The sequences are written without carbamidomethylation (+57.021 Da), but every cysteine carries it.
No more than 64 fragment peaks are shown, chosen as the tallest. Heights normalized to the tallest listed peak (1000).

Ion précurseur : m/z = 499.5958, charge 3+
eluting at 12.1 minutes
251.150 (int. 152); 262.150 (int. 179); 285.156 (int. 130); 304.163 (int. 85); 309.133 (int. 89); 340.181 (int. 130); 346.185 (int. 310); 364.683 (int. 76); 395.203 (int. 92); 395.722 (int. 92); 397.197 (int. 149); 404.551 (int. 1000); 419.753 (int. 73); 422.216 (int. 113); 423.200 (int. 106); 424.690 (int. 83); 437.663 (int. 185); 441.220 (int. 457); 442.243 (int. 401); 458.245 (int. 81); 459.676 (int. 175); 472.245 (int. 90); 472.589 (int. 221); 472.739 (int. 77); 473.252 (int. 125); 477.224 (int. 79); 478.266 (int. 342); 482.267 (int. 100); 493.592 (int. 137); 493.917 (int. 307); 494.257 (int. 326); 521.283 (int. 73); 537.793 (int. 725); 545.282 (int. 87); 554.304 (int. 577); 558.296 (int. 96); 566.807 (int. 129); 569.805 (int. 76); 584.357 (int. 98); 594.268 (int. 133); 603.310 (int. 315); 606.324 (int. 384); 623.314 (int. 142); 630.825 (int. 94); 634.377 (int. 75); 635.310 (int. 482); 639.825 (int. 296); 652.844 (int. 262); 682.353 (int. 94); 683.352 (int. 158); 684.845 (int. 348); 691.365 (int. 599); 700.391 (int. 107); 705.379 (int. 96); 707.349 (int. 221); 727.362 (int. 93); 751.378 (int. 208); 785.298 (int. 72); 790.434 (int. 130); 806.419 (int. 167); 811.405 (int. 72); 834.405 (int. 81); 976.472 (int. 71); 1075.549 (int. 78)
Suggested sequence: GDLHGNIVHLHER
Match probability: 99%
Modifications: none; Molecular formula: C64H101N23O19; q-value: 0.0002; Organism: Myxococcus xanthus; Measured neutral mass: 1495.766 Da; Order not shown by the fragments: G1-L3, G5-N6, E12-R13
Labelled peaks:
y10 3+: 404.55
y9 2+: 537.79
y5: 691.37
y4: 554.30
y3: 441.22
y10 2+: 606.32
y5 2+: 346.19
precursor-NH3 3+: 493.92
b7: 707.35
b8: 806.42
precursor-H2O 3+: 493.59
b6: 594.27
y6: 790.43
internal GNI: 285.16
internal LHGN: 422.22
b4: 423.20
y6 2+: 395.72
b8-NH3 2+: 395.20
b9 2+: 472.25
internal HGN: 309.13
y2: 304.16

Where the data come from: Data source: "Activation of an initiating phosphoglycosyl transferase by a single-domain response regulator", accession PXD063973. The sample under study is from Myxococcus xanthus DK 1622. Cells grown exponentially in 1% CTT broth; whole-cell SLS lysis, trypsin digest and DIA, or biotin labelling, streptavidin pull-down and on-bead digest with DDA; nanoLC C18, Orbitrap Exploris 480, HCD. Experimental condition: strain: DK1622 background; material: cells. Proteolysis was carried out with trypsin. The peptide ions were fragmented by HCD; the mass spectrometer was Orbitrap Exploris 480.